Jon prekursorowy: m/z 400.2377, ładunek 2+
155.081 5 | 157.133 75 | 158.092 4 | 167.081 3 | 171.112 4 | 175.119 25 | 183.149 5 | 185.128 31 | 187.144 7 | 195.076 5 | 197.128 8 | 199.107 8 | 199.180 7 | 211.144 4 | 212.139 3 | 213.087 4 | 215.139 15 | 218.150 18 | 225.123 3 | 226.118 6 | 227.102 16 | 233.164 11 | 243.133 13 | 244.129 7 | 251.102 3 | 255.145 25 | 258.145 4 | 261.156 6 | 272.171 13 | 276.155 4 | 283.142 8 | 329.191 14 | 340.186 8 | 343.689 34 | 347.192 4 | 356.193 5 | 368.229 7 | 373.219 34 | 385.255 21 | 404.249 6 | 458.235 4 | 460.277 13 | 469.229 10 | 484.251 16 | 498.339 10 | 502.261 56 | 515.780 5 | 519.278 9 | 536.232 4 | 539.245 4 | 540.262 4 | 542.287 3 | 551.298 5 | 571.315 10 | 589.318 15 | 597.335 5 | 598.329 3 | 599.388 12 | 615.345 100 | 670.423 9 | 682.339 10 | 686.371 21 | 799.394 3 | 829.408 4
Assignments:
- 175.119: y1
- 272.171: y2
- 373.219: y3
- 502.261: y4
- 615.345: y5
- 185.128: b2
- 158.092: y1-NH3
- 255.145: y2-NH3
- 356.193: y3-NH3
- 484.251: y4-H2O
- 597.335: y5-H2O
- 157.133: a2
- 171.112: internal TP-CO
- 199.107: internal TP
- 215.139: internal LE-CO
- 225.123: internal LE-H2O
- 243.133: internal LE
First choice: ALLETPR, probability 99%
Monoisotopic mass: 798.4600 Da
Precursor error: +1.1 ppm
Protein match: DNA topoisomerase 1 (topA, Q5LNX4)
Residues: 198-204
Looks chimeric with: LPELEAK (2+), giving b2 211.144, y2 218.150, b3 340.186, y3 347.192, y4 460.277, y5 589.318, y6 686.371

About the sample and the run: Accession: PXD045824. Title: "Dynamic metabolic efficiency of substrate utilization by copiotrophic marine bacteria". Species in the dataset: Alteromonas macleodii and Ruegeria pomeroyi DSS-3. Recorded for this sample: strain: DSS-3; material: cells; medium: acetate. The protease used was trypsin. For these measurements the instrument was Orbitrap Fusion.